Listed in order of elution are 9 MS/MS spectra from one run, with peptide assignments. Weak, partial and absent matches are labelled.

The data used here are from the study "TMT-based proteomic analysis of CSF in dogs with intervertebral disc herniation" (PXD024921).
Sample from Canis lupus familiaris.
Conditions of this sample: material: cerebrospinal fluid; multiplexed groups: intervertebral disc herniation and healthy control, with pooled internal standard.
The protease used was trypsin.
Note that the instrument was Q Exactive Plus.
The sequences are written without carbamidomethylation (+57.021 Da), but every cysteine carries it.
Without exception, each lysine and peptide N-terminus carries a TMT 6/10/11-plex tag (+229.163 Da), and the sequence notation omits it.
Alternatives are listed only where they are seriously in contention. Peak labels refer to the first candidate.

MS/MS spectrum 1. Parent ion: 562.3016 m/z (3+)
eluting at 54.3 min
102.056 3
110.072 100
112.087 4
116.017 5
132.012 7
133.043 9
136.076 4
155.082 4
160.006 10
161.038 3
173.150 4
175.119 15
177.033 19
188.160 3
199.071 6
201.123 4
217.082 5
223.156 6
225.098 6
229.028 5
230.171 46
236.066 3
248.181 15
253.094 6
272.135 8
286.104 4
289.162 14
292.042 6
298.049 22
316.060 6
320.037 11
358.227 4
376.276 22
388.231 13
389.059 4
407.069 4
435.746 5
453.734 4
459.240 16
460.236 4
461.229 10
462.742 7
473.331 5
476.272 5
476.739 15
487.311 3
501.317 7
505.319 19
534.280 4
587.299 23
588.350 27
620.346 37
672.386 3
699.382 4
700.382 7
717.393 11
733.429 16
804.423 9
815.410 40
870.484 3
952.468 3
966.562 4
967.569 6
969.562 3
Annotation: {"imm(E)": 102.056, "imm(H)": 110.072, "DH-CO internal": 225.098, "cleaved tag": 230.171, "DH internal": 253.094, "y1": 376.276, "y5++": 435.746, "b2": 459.240, "b6++": 476.739, "y2-H2O": 487.311, "y2": 505.319, "b3": 587.299, "y3": 620.346, "a4": 672.386, "b4": 700.382, "y4": 733.429, "b5": 815.410, "y5": 870.484, "b6": 952.468}
Candidate sequences: {"NN(deam)QIDHIDEK": 0.60, "N(deam)NQIDHIDEK": 0.40}
Source protein: Lumican (LUM, A0A8C0SV20)
Protein positions: 75-84
Protein's organism: Canis lupus

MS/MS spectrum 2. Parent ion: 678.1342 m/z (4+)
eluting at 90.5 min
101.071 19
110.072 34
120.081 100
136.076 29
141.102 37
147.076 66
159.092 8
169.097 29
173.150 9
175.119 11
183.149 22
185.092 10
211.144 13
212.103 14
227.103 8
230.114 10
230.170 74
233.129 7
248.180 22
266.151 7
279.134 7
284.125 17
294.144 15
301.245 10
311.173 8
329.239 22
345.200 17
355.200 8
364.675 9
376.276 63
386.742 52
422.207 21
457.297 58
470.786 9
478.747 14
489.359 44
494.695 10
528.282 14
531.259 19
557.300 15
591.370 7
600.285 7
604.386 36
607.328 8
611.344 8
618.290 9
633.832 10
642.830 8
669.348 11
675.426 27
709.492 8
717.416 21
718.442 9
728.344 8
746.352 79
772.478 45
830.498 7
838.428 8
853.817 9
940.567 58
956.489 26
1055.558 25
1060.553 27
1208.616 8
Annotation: {"imm(Q)": 101.071, "cleaved tag": 230.170, "PAP internal": 266.151, "PAD internal": 284.125, "b1": 345.200, "y1": 376.276, "y5++": 386.742, "y7++": 470.786, "y2": 489.359, "b3": 531.259, "b4-H2O": 600.285, "y3": 604.386, "b4": 618.290, "y4": 675.426, "b5-H2O": 728.344, "b5": 746.352, "y5": 772.478, "y7": 940.567, "b7": 956.489, "b8": 1055.558}
Candidate sequences: {"N(deam)GESQPLVQTAVTTIPAPADLK": 0.99}
Modifications: deamidation on N1
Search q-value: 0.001
Source protein: Fibronectin (FN1, Q28275)
Protein positions: 1657-1678
Protein's organism: Canis lupus
Order taken from the database: G2-E3, P6-L7, Q9-I15, P16-A17

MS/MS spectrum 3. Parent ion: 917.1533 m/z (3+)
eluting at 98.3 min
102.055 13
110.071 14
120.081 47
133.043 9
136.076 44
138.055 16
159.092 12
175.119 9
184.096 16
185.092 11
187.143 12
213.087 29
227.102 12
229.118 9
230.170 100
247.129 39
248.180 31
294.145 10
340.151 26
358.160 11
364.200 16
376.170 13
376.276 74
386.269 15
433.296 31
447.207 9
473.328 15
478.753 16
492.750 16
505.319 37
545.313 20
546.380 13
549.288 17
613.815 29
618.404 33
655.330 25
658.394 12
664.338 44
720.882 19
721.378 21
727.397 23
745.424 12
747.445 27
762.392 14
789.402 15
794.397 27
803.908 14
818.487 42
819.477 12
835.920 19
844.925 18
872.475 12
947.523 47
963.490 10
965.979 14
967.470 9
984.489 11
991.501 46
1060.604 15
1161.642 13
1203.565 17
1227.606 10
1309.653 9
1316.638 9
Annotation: {"imm(E)": 102.055, "PE internal": 227.102, "cleaved tag": 230.170, "b4++": 364.200, "y1": 376.276, "b1": 386.269, "b6++": 492.750, "y2": 505.319, "b7++": 549.288, "b8++": 613.815, "y3": 618.404, "b9-H2O++": 655.330, "b9++": 664.338, "b10++": 720.882, "b10++ iso1": 721.378, "b4": 727.397, "y4": 747.445, "b11++": 794.397, "y5": 818.487, "b12-H2O++": 835.920, "b12++": 844.925, "y6": 947.523, "b14++": 965.979, "b6-NH3": 967.470, "b6": 984.489, "y7": 1060.604, "y8": 1161.642, "b9-H2O": 1309.653}
Candidate sequences: {"RPEDQELETLM(ox)TIEAELEK picked at isotope +1": 0.99}
Modifications: oxidation on M11
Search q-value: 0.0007
Order taken from the database: P2-D4, Q5-E6

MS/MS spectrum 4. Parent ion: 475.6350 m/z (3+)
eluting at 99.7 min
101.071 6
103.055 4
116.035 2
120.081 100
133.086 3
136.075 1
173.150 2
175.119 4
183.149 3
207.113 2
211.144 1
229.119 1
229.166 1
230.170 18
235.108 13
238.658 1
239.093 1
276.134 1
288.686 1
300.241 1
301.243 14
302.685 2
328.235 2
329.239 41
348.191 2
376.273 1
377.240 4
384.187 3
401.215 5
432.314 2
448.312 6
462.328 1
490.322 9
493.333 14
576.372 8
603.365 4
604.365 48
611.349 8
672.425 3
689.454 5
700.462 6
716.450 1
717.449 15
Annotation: {"imm(F)": 120.081, "y1": 175.119, "cleaved tag": 230.170, "b1": 377.240, "y3-NH3": 384.187, "y3": 401.215, "a2": 462.328, "b2": 490.322, "y5": 611.349, "b4": 700.462}
Candidate sequences: {"FIPLIPLPER picked at isotope +1": 0.65}

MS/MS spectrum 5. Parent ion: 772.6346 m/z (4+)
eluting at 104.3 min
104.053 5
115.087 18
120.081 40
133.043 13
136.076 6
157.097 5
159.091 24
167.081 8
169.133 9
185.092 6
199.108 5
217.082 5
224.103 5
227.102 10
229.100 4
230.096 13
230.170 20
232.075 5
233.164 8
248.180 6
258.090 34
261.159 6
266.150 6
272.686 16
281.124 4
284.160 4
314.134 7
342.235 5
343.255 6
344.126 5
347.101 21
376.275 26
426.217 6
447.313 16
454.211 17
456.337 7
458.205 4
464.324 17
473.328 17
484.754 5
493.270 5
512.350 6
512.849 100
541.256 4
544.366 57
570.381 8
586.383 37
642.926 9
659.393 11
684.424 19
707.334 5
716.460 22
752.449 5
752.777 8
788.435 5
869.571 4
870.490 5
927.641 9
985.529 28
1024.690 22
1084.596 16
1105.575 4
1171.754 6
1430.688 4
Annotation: {"imm(M)": 104.053, "imm(F)": 120.081, "imm(C(cam))": 133.043, "imm(W)": 159.091, "cleaved tag": 230.170, "y3++": 272.686, "b1": 343.255, "CAD internal": 347.101, "y1": 376.275, "y2": 447.313, "b2": 456.337, "y3": 544.366, "b3": 570.381, "y4": 659.393, "b4": 684.424, "y5": 788.435, "b6": 985.529, "b7": 1084.596, "b10": 1430.688}
Candidate sequences: {"LLNNWDVCADM(ox)VGTFTDTEDPAK picked at isotope +1": 0.90}
Modifications: oxidation on M11
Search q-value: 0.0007
Order taken from the database: W5-D6, C8-D10, M11-T18

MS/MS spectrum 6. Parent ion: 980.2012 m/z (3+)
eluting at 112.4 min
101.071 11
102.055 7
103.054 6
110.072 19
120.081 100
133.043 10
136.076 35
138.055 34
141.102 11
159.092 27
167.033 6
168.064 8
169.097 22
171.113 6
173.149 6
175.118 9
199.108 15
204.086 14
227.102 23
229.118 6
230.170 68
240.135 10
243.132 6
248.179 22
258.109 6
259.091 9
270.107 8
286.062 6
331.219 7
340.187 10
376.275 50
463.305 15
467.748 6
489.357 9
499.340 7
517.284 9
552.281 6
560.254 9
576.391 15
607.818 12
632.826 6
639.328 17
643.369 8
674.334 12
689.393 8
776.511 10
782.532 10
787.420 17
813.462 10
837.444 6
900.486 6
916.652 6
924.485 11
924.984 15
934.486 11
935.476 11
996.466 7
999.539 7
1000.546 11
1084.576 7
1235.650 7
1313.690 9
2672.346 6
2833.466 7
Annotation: {"imm(E)": 102.055, "imm(Y)": 136.076, "imm(W)": 159.092, "cleaved tag": 230.170, "y1": 376.275, "y2": 489.357, "y3": 576.391, "b4": 643.369, "y5": 776.511, "b6": 813.462, "b7": 999.539, "b10": 1313.690}
Candidate sequences: {"AINN(deam)GLWNTVSVEELEYSISIK": 0.75, "AIN(deam)NGLWNTVSVEELEYSISIK": 0.10}

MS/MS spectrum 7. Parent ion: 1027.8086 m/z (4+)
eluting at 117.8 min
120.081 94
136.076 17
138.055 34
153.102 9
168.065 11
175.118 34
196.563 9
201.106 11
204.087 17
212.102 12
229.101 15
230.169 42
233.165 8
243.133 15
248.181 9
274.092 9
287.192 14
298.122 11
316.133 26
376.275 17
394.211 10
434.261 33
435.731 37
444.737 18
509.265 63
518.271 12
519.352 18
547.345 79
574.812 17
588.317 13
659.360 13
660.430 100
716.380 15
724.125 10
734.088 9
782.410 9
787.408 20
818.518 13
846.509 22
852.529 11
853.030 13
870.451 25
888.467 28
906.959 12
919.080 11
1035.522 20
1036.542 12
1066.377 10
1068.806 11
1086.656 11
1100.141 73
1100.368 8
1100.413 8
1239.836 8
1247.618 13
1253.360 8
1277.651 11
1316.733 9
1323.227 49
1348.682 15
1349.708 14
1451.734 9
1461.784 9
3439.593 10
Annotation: {"imm(F)": 120.081, "y1": 175.118, "cleaved tag": 230.169, "b1": 287.192, "PMS-H2O internal": 298.122, "PMS internal": 316.133, "b4": 588.317, "b5": 659.360, "b6": 716.380, "b7": 787.408, "y12++": 852.529, "y12++ iso1": 853.030, "b8-H2O": 870.451, "b8": 888.467, "b9": 1035.522, "y17++": 1100.141, "b11": 1277.651, "y21++": 1323.227, "b12": 1348.682, "b13": 1461.784}
Candidate sequences: {"GTEAAGATFLEAIPMSMPPSVDFNKPFLIIIVDR picked at isotope +2": 0.90}
Modifications: only the fixed ones
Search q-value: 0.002
Order taken from the database: T2-A4, L10-E11, P14-M17, P18-D22, F23-D33

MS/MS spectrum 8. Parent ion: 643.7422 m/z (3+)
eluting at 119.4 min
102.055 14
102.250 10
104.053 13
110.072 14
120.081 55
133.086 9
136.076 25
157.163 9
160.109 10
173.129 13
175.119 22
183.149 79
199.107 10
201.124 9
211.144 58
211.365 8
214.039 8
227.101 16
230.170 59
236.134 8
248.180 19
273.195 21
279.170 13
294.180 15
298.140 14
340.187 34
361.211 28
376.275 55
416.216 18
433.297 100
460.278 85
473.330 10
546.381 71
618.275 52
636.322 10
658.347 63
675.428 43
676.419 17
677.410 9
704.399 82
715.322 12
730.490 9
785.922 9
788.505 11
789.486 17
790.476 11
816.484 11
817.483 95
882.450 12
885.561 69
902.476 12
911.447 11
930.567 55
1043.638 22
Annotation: {"imm(E)": 102.055, "imm(M)": 104.053, "imm(F)": 120.081, "LP-CO internal": 183.149, "LP internal": 211.144, "cleaved tag": 230.170, "PLE internal": 340.187, "b1": 361.211, "y1": 376.275, "y2": 433.297, "b2": 460.278, "y3": 546.381, "y4": 675.428, "b4": 704.399, "y5": 788.505, "a5": 789.486, "b5": 817.483, "y6": 885.561, "b6": 930.567}
Candidate sequences: {"MVPFLLLPLEIGK picked at isotope +1": 0.99}
Modifications: only the fixed ones
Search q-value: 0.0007
Source protein: Complement C3 (LOC484960, A0A8C0P4C6)
Protein positions: 902-914
Protein's organism: Canis lupus
Order taken from the database: P3-F4

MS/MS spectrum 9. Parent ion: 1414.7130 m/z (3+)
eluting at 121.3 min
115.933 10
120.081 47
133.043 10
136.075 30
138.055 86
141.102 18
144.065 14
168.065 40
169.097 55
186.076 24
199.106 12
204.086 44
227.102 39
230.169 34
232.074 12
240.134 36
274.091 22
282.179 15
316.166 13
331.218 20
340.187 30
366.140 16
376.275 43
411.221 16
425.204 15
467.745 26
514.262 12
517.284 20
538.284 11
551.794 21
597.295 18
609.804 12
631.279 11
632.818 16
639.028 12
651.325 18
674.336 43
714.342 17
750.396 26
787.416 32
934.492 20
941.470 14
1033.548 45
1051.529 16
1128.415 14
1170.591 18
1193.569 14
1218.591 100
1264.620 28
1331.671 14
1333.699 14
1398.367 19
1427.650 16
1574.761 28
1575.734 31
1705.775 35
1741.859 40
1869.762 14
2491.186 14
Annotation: {"imm(F)": 120.081, "imm(C(cam))": 133.043, "imm(Y)": 136.075, "cleaved tag": 230.169, "AAP internal": 240.134, "LPA internal": 282.179, "b1": 331.218, "PEL internal": 340.187, "y1": 376.275, "ELPA internal": 411.221, "PTPEL internal": 538.284, "y9++": 609.804, "y3": 651.325, "b4": 674.336, "y4": 750.396, "b5": 787.416, "b6": 934.492, "b7": 1033.548, "b8": 1193.569, "y9": 1218.591, "b9": 1264.620, "y10": 1331.671, "b11": 1574.761, "b12": 1705.775, "y14": 1741.859}
Candidate sequences: {"TPMDIFVCAYFMP(ox)AAPTPELPAIELPANADVCDK picked at isotope +3": 0.20, "TPMDIFVCAYFM(ox)PAAPTPELPAIELPANADVCDK picked at isotope +3": 0.15, "TPMDIFVCAYFMPAAPTP(ox)ELPAIELPANADVCDK picked at isotope +3": 0.15, "TPMDIFVCAYFMPAAP(ox)TPELPAIELPANADVCDK picked at isotope +3": 0.15}